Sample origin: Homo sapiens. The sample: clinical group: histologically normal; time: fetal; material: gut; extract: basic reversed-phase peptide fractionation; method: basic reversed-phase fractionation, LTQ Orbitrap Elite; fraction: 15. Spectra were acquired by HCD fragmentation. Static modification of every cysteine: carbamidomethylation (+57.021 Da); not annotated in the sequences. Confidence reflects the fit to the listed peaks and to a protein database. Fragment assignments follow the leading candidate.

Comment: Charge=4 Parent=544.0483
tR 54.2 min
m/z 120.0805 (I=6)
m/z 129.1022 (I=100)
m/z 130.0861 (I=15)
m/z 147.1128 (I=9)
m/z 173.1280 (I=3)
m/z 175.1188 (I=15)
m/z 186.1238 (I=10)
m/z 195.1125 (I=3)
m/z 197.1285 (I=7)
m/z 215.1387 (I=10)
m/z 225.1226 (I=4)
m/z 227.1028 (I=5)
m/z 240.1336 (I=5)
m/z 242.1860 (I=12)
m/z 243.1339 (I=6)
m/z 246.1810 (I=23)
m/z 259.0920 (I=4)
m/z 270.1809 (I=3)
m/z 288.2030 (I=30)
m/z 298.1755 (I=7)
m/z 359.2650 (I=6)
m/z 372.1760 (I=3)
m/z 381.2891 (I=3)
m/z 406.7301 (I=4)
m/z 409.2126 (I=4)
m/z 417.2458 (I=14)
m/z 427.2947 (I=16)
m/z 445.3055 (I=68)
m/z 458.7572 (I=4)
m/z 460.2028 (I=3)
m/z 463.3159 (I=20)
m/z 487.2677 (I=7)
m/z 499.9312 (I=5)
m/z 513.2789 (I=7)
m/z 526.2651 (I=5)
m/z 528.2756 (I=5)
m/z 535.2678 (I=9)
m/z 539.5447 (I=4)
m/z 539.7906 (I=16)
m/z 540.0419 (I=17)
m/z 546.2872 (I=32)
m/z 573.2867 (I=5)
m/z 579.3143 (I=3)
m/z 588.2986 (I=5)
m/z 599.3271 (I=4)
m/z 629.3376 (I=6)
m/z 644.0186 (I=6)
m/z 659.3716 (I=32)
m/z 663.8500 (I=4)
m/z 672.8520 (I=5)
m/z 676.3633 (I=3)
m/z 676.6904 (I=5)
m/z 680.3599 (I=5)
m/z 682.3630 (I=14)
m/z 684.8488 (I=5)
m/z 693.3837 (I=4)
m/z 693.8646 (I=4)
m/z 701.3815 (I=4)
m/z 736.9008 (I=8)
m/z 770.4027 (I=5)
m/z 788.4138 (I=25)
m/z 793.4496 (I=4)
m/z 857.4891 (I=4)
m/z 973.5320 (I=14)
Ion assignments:
m/z 546.2872: y4
m/z 659.3716: y5
m/z 288.2030: y2
m/z 788.4138: y6
m/z 540.0419: prec-NH3⁴⁺ M+1
m/z 539.7906: prec-NH3⁴⁺
m/z 175.1188: y1
m/z 682.3630: y17³⁺
m/z 417.2458: y3
m/z 973.5320: y8
m/z 242.1860: internal-KL
m/z 186.1238: internal-GK
m/z 215.1387: internal-EI-CO
m/z 736.9008: y12²⁺
m/z 487.2677: y8²⁺
m/z 644.0186: y16³⁺
m/z 629.3376: b11²⁺
m/z 243.1339: internal-EI
m/z 588.2986: b5
m/z 770.4027: y6-H2O
m/z 227.1028: b2-NH3
m/z 672.8520: y11²⁺
m/z 528.2756: y4-H2O
m/z 693.3837: b12²⁺
m/z 458.7572: y7²⁺
m/z 259.0920: internal-EE
m/z 539.5447: prec-H2O⁴⁺
m/z 663.8500: y11-H2O²⁺
m/z 857.4891: y14²⁺
m/z 701.3815: b6
m/z 406.7301: b7-NH3²⁺
m/z 599.3271: y10-H2O²⁺
m/z 225.1226: internal-EI-H2O
m/z 793.4496: y13²⁺
m/z 460.2028: b4
m/z 372.1760: internal-EEI
Peptide call: KDSEKLKEEIGKELEELR - 0.99
Formula: C93H161N25O34 | Theoretical neutral mass: 2172.1638 Da | Matched intensity: 49% | Cleavages seen: 14 of 17 | Protein: Apolipoprotein A-IV (APOA4, P06727) | Precursor neutral mass: 2172.164 Da